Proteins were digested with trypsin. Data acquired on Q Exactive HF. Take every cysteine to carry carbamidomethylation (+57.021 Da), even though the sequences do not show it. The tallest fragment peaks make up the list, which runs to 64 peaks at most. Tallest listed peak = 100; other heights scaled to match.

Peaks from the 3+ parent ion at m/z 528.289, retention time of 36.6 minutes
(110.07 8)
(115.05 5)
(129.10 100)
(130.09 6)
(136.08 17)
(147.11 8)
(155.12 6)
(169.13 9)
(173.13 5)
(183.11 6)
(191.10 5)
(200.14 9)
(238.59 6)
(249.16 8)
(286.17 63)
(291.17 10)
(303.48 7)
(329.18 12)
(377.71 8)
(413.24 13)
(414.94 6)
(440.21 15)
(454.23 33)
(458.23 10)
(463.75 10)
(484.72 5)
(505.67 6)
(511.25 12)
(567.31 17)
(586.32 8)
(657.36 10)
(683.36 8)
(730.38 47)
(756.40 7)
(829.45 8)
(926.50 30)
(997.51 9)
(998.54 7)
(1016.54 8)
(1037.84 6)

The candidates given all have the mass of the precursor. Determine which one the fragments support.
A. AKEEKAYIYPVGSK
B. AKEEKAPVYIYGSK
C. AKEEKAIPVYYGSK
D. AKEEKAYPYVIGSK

Answer: B (AKEEKAPVYIYGSK). Per candidate, the matched b and y ions number 10 for A, 16 for B, 11 for C and 10 for D.

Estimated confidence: 0.99
Peak annotations:
  129.10 y1-H2O
  130.09 y1-NH3
  136.08 Y immonium
  147.11 y1
  183.11 b2-NH3
  200.14 b2
  291.17 y3
  329.18 b3
  377.71 b7++
  440.21 b4-H2O
  454.23 y4
  458.23 b4
  463.75 y8++
  567.31 y5
  586.32 b5
  657.36 b6
  683.36 y12-H2O++
  730.38 y6
  756.40 y13++
  829.45 y7
  926.50 y8
  1016.54 b9